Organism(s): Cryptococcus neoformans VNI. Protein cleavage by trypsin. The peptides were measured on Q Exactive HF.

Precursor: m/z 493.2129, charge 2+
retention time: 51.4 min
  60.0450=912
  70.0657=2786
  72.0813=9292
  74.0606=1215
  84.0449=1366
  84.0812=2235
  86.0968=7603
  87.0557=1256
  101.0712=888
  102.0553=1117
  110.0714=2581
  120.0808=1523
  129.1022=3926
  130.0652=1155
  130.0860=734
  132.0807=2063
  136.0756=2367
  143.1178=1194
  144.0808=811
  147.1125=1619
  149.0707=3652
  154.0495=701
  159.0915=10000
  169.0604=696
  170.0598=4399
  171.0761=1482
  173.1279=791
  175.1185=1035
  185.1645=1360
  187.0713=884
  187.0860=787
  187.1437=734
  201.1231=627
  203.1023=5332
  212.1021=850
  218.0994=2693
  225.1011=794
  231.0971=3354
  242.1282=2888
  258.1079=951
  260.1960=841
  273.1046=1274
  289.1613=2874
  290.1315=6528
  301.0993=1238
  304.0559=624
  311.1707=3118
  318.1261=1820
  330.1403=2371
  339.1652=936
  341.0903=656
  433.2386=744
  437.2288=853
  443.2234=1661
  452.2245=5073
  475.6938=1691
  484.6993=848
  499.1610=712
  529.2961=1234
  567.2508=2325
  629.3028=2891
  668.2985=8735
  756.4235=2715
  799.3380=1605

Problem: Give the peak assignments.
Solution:
175.1185	y(1) +R
289.1613	y(3) +GG
452.2245	y(4) +Y
567.2508	y(5) +D
668.2985	y(6) +T
799.3380	y(7) +M
318.1261	b(2) +WM
218.0994	y(4)-NH3++
290.1315	a(2)
484.6993	precursor-NH3++
74.0606	imm T
136.0756	imm Y
159.0915	imm W

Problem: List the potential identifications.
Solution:
1) WMTDYGGR	99%

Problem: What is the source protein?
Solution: Phosphomethylpyrimidine kinase (CNAG_03592, J9VW12), residues 502 to 509.

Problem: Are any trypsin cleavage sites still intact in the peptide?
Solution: No site was missed.

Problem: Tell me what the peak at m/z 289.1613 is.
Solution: The annotation at m/z 289.1613 is y(3), which stands for the last 3 residues (GGR), charge 1+.

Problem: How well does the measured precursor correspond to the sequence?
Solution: The m/z should be 493.2135 in theory, so the error is -1.1 ppm.